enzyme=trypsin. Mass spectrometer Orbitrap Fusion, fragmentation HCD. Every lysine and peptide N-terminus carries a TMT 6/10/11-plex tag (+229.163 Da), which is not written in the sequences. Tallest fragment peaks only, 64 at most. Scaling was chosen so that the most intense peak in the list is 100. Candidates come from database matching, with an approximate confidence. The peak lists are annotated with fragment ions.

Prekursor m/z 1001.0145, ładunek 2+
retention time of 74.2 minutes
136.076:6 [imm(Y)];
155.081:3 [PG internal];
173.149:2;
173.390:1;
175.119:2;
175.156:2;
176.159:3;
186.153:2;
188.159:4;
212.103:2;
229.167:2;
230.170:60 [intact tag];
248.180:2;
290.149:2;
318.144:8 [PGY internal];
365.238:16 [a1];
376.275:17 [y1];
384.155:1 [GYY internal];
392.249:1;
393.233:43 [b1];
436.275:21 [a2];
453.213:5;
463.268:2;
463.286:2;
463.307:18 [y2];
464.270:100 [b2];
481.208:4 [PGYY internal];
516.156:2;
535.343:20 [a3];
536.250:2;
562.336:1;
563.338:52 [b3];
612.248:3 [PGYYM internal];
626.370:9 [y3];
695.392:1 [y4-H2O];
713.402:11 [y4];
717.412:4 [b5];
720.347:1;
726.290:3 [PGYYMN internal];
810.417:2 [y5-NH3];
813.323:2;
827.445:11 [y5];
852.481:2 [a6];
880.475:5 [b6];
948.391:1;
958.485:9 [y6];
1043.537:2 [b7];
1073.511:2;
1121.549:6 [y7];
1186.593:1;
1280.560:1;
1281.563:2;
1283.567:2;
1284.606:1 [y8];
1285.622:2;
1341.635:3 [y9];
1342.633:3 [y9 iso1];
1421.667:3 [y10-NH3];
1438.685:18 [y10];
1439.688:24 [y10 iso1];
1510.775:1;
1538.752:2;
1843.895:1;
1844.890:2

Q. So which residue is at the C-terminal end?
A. Lysine (K).

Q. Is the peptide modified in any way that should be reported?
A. No, none to report.

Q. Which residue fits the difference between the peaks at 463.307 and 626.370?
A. Measured gap 163.063 versus residue mass 163.063: a match to tyrosine (Y).

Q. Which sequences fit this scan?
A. YAVPGYYMNSYSK
Confidence: 0.99
Alternative assignments: none

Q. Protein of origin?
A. Putative hydroxypyruvate isomerase (Gip, P36951), residues 150 to 162.

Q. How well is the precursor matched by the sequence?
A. Since the calculated m/z is 1001.0132, the error works out to +1.3 ppm.